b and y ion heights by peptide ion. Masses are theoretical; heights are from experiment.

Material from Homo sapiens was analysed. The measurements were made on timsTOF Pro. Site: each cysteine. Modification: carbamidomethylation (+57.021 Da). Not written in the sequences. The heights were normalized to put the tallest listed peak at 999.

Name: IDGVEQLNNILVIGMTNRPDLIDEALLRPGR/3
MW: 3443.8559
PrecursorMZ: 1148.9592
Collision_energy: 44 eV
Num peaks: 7
286.140 999 b3
456.275 812 y8 2+
514.251 554 b5
626.872 651 y11 2+
642.309 400 b6
1012.539 838 y18 2+
1288.721 574 y23 2+

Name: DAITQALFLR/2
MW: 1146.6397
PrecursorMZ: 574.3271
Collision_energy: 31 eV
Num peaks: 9
401.203 929 b4
435.271 379 y3
548.355 455 y4
600.299 278 b6
619.393 999 y5
747.451 999 y6
848.499 563 y7
961.583 430 y8
973.535 354 b9

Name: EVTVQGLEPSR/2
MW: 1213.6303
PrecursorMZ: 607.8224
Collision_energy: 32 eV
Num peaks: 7
488.246 488 y4
601.330 616 y5
658.352 999 y6
786.410 556 y7
885.479 473 y8
953.494 308 b9
986.527 563 y9

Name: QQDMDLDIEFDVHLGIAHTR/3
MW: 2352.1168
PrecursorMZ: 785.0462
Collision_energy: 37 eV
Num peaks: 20
372.151 78 b3
413.226 241 y3
484.263 517 y4
502.293 758 y9 2+
503.192 624 b4
559.807 999 y10 2+
597.347 439 y5
633.341 786 y11 2+
654.368 489 y6
697.862 446 y12 2+
754.404 581 y13 2+
767.452 368 y7
811.918 737 y14 2+
850.385 822 b14 2+
904.511 333 y8
925.973 609 y16 2+
935.438 673 b16 2+
1003.580 609 y9
1118.607 730 y10
1449.620 149 b12

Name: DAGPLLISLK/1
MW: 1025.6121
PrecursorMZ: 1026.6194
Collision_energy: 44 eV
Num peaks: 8
347.229 681 y3
460.313 357 y4
567.314 869 b6
573.397 999 y5
680.398 571 b7
767.430 285 b8
840.555 603 y8
880.514 487 b9

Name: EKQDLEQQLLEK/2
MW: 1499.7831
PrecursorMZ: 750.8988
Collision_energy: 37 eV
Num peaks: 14
258.145 614 b2
276.155 621 y2
389.239 739 y3
501.230 999 b4
502.324 684 y4
630.382 448 y5
743.357 425 b6
758.441 677 y6
887.483 606 y7
999.474 669 b8
1000.567 488 y8
1115.594 464 y9
1243.653 440 y10
1354.685 433 b11

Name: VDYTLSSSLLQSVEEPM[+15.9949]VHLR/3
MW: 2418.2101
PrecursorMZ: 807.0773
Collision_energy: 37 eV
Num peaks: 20
378.166 775 b3
425.262 580 y3
563.290 350 y9 2+
670.835 609 y11 2+
679.330 603 b6
727.377 763 y12 2+
768.419 235 y6
853.394 413 b8
897.461 316 y7
914.467 408 y16 2+
966.478 672 b9
971.009 241 y17 2+
1021.533 505 y18 2+
1026.504 442 y8
1079.562 287 b10
1103.065 999 y19 2+
1125.572 304 y9
1212.604 126 y10
1340.663 413 y11
1453.747 287 y12

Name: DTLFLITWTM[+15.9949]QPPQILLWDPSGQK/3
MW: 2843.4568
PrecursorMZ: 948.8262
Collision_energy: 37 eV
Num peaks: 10
477.234 999 b4
516.278 669 y5
590.318 871 b5
631.305 760 y6
703.403 898 b6
804.450 568 b7
817.384 706 y7
930.468 816 y8
990.529 733 b8
1043.552 532 y9

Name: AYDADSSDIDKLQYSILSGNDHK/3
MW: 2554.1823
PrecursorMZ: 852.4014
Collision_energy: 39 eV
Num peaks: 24
284.172 799 y2
350.135 843 b3
421.172 696 b4
513.242 370 y4
536.199 414 b5
567.283 843 y10 2+
570.263 548 y5
657.295 814 y6
711.823 814 b13 2+
770.379 444 y7
825.290 422 b8
865.957 459 y15 2+
883.463 540 y8
923.471 629 y16 2+
966.987 710 y17 2+
970.495 318 y9
993.471 555 b18 2+
1010.503 511 y18 2+
1068.016 644 y19 2+
1103.535 999 y20 2+
1133.559 444 y10
1161.048 377 y21 2+
1261.617 348 y11
1294.580 755 b12

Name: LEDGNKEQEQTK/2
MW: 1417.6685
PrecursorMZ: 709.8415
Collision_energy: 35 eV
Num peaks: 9
358.161 669 b3
505.262 381 y4
633.320 587 y5
762.363 999 y6
786.363 803 b7
890.458 731 y7
914.421 752 b8
1004.501 968 y8
1171.523 587 b10

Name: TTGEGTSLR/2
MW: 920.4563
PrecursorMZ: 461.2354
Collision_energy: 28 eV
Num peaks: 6
375.235 145 y3
476.283 160 y4
533.304 547 y5
662.347 89 y6
719.368 999 y7
820.416 180 y8